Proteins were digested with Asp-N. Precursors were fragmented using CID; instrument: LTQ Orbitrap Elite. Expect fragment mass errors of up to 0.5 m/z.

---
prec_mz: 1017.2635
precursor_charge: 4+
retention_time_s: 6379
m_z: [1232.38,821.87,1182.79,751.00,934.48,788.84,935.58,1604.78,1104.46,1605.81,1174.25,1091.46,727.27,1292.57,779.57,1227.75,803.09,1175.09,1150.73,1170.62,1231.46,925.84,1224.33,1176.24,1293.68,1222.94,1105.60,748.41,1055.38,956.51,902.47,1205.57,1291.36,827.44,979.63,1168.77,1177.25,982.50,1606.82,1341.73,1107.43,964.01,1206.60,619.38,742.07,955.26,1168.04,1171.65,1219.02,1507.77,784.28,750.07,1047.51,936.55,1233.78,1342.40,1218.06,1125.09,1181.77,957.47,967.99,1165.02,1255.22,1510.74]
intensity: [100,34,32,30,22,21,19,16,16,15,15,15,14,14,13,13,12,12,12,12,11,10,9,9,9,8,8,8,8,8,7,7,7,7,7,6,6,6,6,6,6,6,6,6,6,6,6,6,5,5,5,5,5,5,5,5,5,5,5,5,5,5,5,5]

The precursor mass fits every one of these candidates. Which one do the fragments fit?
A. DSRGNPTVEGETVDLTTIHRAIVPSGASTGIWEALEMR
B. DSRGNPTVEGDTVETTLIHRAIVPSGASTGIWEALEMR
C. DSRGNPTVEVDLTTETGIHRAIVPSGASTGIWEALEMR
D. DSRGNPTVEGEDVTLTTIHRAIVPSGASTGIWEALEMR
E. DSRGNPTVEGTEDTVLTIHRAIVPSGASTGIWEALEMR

DSRGNPTVEVDLTTETGIHRAIVPSGASTGIWEALEMR, option C.

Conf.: firm
Fragment matches:
mz,ion
619.38,y5+
748.41,y6+
934.48,y7+
1047.51,y8+
1104.46,y9+
1205.57,y10+
1292.57,y11+
1507.77,y14+
1604.78,y15+
803.09,y15++
1091.46,y20++
1291.36,y24++
1341.73,y25++
827.44,b8+
956.51,b9+
1055.38,b10+
1170.62,b11+
727.27,b20+++
751.00,b21+++
1231.46,b23++
821.87,b23+++
925.84,b27+++
957.47,b9+ isotope
1105.60,y9+ isotope
1171.65,b11+ isotope
1206.60,y10+ isotope
1293.68,y11+ isotope
1605.81,y15+ isotope